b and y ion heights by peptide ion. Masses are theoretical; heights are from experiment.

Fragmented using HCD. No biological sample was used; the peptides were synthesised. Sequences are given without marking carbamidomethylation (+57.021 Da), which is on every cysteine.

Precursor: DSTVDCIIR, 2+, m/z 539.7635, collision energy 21
{175.1190, 16} "y1"
{203.0663, 11} "b2"
{288.2030, 9} "y2"
{304.1139, 13} "b3"
{388.2102, 3} "y6++"
{401.2871, 3} "y3"
{403.1823, 12} "b4"
{438.7340, 37} "y7++"
{482.2500, 6} "y8++"
{518.2093, 5} "b5"
{561.3177, 16} "y4"
{676.3447, 100} "y5"
{775.4131, 45} "y6"
{791.3240, 3} "b7"
{876.4608, 27} "y7"
{904.4081, 5} "b8"

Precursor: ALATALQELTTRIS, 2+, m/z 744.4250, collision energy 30
{185.1284, 63} "b2"
{219.1339, 8} "y2"
{256.1656, 32} "b3"
{357.2133, 34} "b4"
{375.2350, 18} "y3"
{410.2322, 43} "y7++"
{428.2504, 36} "b5"
{474.2614, 3} "y8++"
{476.2827, 24} "y4"
{530.8035, 2} "y9++"
{541.3344, 18} "b6"
{577.3304, 54} "y5"
{635.3617, 9} "b12++"
{652.3644, 2} "y12++"
{669.3930, 7} "b7"
{690.4145, 42} "y6"
{798.4356, 10} "b8"
{819.4570, 66} "y7"
{911.5197, 6} "b9"
{947.5156, 100} "y8"
{1012.5673, 2} "b10"
{1060.5997, 74} "y9"
{1131.6368, 45} "y10"
{1232.6844, 32} "y11"
{1269.7162, 9} "b12"
{1303.7216, 25} "y12"

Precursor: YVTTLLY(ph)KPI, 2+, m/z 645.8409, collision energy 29
{229.1547, 24} "y2"
{263.1390, 58} "b2"
{357.2496, 20} "y3"
{364.1867, 14} "b3"
{413.7274, 14} "y6++"
{465.2344, 4} "b4"
{514.7750, 4} "y8++"
{600.2793, 47} "y4"
{713.3633, 100} "y5"
{826.4474, 50} "y6"
{927.4951, 35} "y7"
{1028.5427, 96} "y8"
{1127.6112, 5} "y9"

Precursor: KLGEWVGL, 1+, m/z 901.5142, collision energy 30
{242.1863, 5} "b2"
{288.1918, 6} "y3"
{299.2078, 8} "b3"
{428.2504, 41} "b4"
{474.2711, 6} "y4"
{614.3297, 57} "b5"
{713.3981, 100} "b6"
{770.4196, 23} "b7"

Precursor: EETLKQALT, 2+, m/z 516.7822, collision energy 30
{120.0655, 100} "y1"
{233.1496, 15} "y2"
{259.0925, 20} "b2"
{360.1401, 6} "b3"
{457.2531, 3} "b8++"
{473.2242, 4} "b4"
{560.3402, 18} "y5"
{601.3192, 4} "b5"
{673.4243, 8} "y6"
{729.3777, 4} "b6"
{774.4720, 19} "y7"
{800.4149, 39} "b7"
{913.4989, 17} "b8"

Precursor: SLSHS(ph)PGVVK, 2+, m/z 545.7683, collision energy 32
{147.1128, 83} "y1"
{201.1234, 41} "b2"
{246.1812, 54} "y2"
{288.1554, 8} "b3"
{345.2496, 5} "y3"
{402.1942, 41} "y7++"
{402.2711, 5} "y4"
{425.2143, 9} "b4"
{445.7102, 91} "y8++"
{499.3239, 100} "y5"
{502.2523, 12} "y9++"
{592.2126, 19} "b5"
{666.3222, 18} "y6"
{689.2654, 10} "b6"
{746.2869, 9} "b7"
{803.3811, 10} "y7"
{845.3553, 40} "b8"
{890.4131, 33} "y8"
{944.4237, 9} "b9"

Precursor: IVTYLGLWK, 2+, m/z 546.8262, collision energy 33
{147.1128, 10} "y1"
{213.1598, 33} "b2"
{314.2074, 4} "b3"
{333.1921, 28} "y2"
{446.2762, 6} "y3"
{503.2976, 20} "y4"
{616.3817, 21} "y5"
{779.4450, 18} "y6"
{880.4927, 100} "y7"
{979.5612, 14} "y8"

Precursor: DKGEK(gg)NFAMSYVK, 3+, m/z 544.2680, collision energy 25
{147.1128, 12} "y1"
{244.1292, 8} "b2"
{246.1812, 5} "y2"
{301.1506, 2} "b3"
{314.1622, 4} "y5++"
{336.6692, 6} "b5++"
{349.6807, 3} "y6++"
{393.6907, 7} "b6++"
{409.2445, 4} "y3"
{423.2149, 8} "y7++"
{430.1932, 16} "b4"
{467.2249, 20} "b7++"
{480.2364, 10} "y8++"
{496.2766, 28} "y4"
{502.7434, 16} "b8++"
{568.2637, 2} "b9++"
{601.3054, 8} "y9++"
{611.7797, 2} "b10++"
{627.3171, 84} "y5"
{665.8267, 2} "y10++"
{672.3311, 11} "b5"
{694.3373, 17} "y11++"
{698.3542, 100} "y6"
{742.8456, 3} "b12++"
{758.3848, 7} "y12++"
{786.3741, 10} "b6"
{845.4226, 25} "y7"
{933.4424, 2} "b7"
{959.4655, 9} "y8"
{1004.4796, 2} "b8"

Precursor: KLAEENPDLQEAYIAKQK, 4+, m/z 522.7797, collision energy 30
{147.1128, 8} "y1"
{275.1714, 7} "y2"
{294.1974, 4} "y5++"
{343.1794, 2} "b6++"
{360.2012, 2} "y9+++"
{375.7291, 5} "y6++"
{397.8959, 3} "y10+++"
{403.2664, 9} "y3"
{411.2476, 7} "y7++"
{449.2193, 2} "b8++"
{468.5891, 58} "y12+++"
{474.3035, 23} "y4"
{475.7689, 15} "y8++"
{539.7982, 18} "y9++"
{587.3875, 19} "y5"
{596.3402, 28} "y10++"
{653.8537, 26} "y11++"
{685.3515, 49} "b6"
{702.3801, 100} "y12++"
{750.4509, 17} "y6"
{821.4880, 16} "y7"
{897.4312, 15} "b8"
{950.5306, 15} "y8"
{1078.5891, 4} "y9"